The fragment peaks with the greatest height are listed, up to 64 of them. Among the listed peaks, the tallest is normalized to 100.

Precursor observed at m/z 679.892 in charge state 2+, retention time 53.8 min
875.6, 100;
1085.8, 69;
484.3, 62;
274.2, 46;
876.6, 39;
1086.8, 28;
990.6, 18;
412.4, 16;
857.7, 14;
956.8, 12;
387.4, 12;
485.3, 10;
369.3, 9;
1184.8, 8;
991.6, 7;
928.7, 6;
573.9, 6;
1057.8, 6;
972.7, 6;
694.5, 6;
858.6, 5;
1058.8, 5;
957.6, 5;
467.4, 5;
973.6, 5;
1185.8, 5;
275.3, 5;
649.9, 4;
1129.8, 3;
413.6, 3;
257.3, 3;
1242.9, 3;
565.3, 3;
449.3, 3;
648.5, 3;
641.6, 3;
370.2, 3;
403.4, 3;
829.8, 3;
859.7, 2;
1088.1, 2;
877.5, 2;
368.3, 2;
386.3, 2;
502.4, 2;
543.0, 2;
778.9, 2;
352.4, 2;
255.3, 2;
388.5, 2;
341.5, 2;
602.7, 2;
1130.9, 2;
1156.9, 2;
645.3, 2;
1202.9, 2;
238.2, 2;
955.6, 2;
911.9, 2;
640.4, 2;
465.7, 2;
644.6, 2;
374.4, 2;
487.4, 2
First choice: VLRDPIYVEVR
Conf.: near certain, 99%
Mods: none | Monoisotopic mass: 1357.7718 Da | Intensity explained: 82% | Bond coverage: 8 of 10 | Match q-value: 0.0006 | Order taken from the database: V1-L2, P5-I6
Peaks accounted for: 257.3 y2-NH3, 274.2 y2, 341.5 a3, 352.4 b3-NH3, 369.3 b3, 370.2 b3 iso1, 386.3 y3-NH3, 403.4 y3, 467.4 b4-NH3, 484.3 b4, 485.3 b4 iso1, 502.4 y4, 573.9 y9++, 648.5 y5-NH3, 694.5 b6, 857.7 b7, 875.6 y7, 876.6 y7 iso1, 928.7 a8, 956.8 b8, 972.7 y8-H2O, 990.6 y8, 991.6 y8 iso1, 1057.8 a9, 1085.8 b9, 1086.8 b9 iso1, 1129.8 y9-NH3, 1130.9 y9-NH3 iso1, 1184.8 b10, 1185.8 b10 iso1, 1242.9 y10-NH3

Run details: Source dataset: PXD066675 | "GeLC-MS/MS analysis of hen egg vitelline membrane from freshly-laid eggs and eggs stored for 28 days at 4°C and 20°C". Organism: Gallus gallus. Recorded for this sample: strain: Lohmann Tradition laying hens; material: egg vitelline membrane; time: 28 days storage; treatment: storage at 20 °C. Enzymatic digestion was performed using trypsin. Measurements were performed with LTQ Orbitrap Velos as the instrument. Fragment masses are of low resolution, good to about 0.5 m/z.